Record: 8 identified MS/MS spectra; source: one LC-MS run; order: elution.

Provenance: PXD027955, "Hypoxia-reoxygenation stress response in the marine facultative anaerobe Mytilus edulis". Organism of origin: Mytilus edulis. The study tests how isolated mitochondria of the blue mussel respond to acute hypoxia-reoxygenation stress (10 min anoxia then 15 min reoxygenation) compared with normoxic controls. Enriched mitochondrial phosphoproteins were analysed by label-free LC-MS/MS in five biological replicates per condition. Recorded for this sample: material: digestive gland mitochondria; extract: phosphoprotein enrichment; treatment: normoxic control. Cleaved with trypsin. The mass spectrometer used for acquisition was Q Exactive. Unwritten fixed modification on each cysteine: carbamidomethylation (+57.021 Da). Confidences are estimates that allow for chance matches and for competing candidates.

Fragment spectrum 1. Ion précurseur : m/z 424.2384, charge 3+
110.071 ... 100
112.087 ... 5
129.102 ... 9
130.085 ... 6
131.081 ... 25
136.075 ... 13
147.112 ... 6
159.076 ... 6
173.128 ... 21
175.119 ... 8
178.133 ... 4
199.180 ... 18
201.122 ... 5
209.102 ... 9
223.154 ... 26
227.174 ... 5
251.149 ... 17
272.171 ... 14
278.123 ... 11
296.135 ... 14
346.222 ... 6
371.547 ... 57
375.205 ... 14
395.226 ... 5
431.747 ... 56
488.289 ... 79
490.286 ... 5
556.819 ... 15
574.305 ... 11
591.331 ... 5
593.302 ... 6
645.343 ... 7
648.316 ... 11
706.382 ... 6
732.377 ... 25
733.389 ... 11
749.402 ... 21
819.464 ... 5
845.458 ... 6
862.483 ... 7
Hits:
1) SAHLISAYRPR	almost certain
Formula: C56H91N19O15
Error: -0.7 ppm
Bond coverage: 8 of 10
Peaks accounted for:
110.07	imm H
112.09	imm R-NH3
131.08	a2
136.08	imm Y
159.08	b2
173.13	internal IS-CO
175.12	y1
199.18	internal LI-CO
201.12	internal IS
209.10	internal AH
223.15	internal HL-CO
227.17	internal LI
251.15	internal HL
272.17	y2
278.12	b3-H2O
296.14	b3
371.55	y9+++
375.21	y6++
395.23	y10+++
431.75	y7++
488.29	y8++
556.82	y9++
574.31	y4-NH3
591.33	y4
645.34	y5-NH3
732.38	y6-NH3
749.40	y6
845.46	y7-NH3
862.48	y7

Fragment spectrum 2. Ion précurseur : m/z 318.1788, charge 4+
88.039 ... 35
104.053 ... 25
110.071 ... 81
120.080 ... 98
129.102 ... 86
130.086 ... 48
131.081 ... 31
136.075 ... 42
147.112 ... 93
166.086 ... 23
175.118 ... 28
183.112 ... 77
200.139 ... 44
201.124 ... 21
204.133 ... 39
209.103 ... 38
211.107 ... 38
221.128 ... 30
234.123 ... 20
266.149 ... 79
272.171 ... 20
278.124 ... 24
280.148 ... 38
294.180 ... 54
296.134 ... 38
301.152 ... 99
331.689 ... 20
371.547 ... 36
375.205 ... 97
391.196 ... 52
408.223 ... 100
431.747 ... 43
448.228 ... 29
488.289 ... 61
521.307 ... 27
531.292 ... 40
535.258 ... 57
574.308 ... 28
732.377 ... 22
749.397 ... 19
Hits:
1) YLNTTRFLNK	highly likely
Formula: C58H92N16O16
Error: -1.3 ppm
Bond coverage: 4 of 9
Peaks accounted for:
120.08	imm F
129.10	y1-H2O
130.09	y1-NH3
131.08	y2++
136.08	imm Y
147.11	y1
391.20	b3
521.31	y4
749.40	b6

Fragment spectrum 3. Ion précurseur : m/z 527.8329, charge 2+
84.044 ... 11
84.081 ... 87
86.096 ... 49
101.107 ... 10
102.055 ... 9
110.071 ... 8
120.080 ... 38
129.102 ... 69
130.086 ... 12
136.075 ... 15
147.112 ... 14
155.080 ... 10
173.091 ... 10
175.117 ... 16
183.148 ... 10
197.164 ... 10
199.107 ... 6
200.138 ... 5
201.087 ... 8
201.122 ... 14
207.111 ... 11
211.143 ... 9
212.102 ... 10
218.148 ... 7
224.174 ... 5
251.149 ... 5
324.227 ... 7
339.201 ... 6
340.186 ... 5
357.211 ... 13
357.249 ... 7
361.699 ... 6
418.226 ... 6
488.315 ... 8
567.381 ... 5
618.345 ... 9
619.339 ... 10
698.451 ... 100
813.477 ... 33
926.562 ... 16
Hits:
1) KLDPILLSR	almost certain
Formula: C48H87N13O13
Error: -3.2 ppm
Bond coverage: 5 of 8
Peaks accounted for:
84.08	imm K-NH3
86.10	imm L/I
101.11	a1
175.12	y1
224.17	b2-H2O
324.23	internal PIL
339.20	b3-H2O
340.19	b3-NH3
357.21	b3
488.32	y4
698.45	y6
813.48	y7
926.56	y8

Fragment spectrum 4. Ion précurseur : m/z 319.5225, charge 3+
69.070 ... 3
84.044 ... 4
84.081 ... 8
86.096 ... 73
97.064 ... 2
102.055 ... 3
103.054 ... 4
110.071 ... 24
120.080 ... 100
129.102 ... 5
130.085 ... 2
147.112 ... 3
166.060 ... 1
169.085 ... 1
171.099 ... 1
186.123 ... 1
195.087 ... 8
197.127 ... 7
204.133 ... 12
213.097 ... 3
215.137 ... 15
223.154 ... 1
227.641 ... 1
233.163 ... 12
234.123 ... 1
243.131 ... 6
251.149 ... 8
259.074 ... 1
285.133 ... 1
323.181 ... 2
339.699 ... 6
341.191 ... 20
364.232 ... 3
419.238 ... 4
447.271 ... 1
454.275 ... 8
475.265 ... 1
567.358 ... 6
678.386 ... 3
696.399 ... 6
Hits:
1) FIELLHGK	almost certain
Formula: C46H73N11O11
Error: -3.6 ppm
Bond coverage: 6 of 7
Peaks accounted for:
84.04	imm E-H2O
84.08	imm K-NH3
86.10	imm L/I
102.06	imm E
110.07	imm H
120.08	imm F
129.10	y1-H2O
130.09	y1-NH3
147.11	y1
171.10	y3++
186.12	y2-H2O
195.09	internal HG
204.13	y2
215.14	internal IE-CO
223.15	internal LH-CO
227.64	y4++
233.16	a2
243.13	internal IE
251.15	internal LH
323.18	y3-H2O
339.70	y6-H2O++
341.19	y3
364.23	internal LLH
454.28	y4
567.36	y5
678.39	y6-H2O
696.40	y6

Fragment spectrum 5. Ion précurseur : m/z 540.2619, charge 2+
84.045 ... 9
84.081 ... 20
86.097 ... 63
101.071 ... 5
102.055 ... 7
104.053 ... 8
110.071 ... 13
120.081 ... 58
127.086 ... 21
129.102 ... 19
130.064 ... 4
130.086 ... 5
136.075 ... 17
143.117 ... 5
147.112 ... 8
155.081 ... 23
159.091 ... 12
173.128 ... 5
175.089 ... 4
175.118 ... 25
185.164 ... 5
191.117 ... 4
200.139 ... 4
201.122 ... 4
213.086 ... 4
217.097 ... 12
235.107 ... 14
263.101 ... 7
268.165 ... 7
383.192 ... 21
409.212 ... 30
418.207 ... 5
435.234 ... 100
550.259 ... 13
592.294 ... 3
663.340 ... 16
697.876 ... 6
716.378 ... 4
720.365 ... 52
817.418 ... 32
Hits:
1) FDPGLDPYR	almost certain
Formula: C50H70N12O15
Error: +0.8 ppm
Bond coverage: 6 of 8
Peaks accounted for:
86.10	imm L/I
120.08	imm F
127.09	internal PG-CO
136.08	imm Y
155.08	internal PG
175.12	y1
213.09	internal DP
235.11	a2
263.10	b2
268.17	internal PGL
383.19	internal DPGL
409.21	y7++
418.21	y3-NH3
435.23	y3
550.26	y4
663.34	y5
720.37	y6
817.42	y7

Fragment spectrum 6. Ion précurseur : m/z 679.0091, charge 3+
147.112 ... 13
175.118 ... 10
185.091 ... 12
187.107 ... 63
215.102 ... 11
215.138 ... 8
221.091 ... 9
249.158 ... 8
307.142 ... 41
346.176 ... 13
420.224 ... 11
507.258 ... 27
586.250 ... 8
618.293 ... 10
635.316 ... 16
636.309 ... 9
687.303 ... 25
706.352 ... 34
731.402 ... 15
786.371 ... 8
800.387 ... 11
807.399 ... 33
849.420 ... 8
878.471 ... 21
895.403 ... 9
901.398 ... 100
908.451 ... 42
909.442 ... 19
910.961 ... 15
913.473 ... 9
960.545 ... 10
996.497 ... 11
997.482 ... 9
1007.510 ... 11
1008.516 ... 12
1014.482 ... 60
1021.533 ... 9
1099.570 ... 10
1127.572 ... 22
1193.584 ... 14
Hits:
1) DVTANREDILTTAQSLCK	almost certain
Formula: C83H143N25O32S
Error: +0.1 ppm
Bond coverage: 12 of 17
Peaks accounted for:
147.11	y1
187.11	a2
215.10	b2
215.14	internal LT
307.14	y2
420.22	y3
507.26	y4
618.29	y5-NH3
635.32	y5
706.35	y6
786.37	b7
807.40	y7
901.40	b8
908.45	y8
910.96	y16++
1014.48	b9
1021.53	y9
1099.57	a10
1127.57	b10

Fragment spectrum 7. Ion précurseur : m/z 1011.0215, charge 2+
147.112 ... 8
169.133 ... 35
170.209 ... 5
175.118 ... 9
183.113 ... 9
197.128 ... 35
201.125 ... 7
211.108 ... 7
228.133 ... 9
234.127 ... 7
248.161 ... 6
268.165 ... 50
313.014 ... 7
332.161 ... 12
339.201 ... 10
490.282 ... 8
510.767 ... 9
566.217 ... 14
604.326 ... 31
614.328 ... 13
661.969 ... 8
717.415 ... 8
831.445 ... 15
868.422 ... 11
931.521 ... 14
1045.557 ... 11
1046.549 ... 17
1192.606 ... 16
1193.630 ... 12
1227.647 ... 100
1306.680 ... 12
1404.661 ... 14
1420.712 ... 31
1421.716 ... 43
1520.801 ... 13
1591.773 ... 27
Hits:
1) YAPVAVNNFDVNINLETK	almost certain
Formula: C91H141N23O29
Error: +0.9 ppm
Bond coverage: 11 of 17
Peaks accounted for:
147.11	y1
248.16	y2
268.17	internal APV
332.16	b3
339.20	internal APVA
490.28	y4
604.33	y5
717.42	y6
831.45	y7
1045.56	y9
1192.61	y10
1306.68	y11
1420.71	y12
1421.72	y12 isotope

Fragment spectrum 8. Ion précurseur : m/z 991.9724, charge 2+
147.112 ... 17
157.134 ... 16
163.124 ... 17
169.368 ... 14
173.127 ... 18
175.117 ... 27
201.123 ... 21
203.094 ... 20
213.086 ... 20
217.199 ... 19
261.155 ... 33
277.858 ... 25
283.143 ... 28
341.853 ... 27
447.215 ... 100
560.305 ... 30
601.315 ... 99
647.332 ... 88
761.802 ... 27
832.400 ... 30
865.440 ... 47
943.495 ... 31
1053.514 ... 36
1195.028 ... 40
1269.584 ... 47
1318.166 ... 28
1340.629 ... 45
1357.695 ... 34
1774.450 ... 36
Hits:
1) GIEETLATDGMFASIGENK	almost certain
Formula: C84H135N21O32S
Error: -0.0 ppm
Bond coverage: 9 of 18
Peaks accounted for:
147.11	y1
173.13	internal SI-CO
201.12	internal SI
261.16	y2
447.22	y4
560.31	y5
647.33	y6
865.44	y8
1053.51	y10
1269.58	y12
1340.63	y13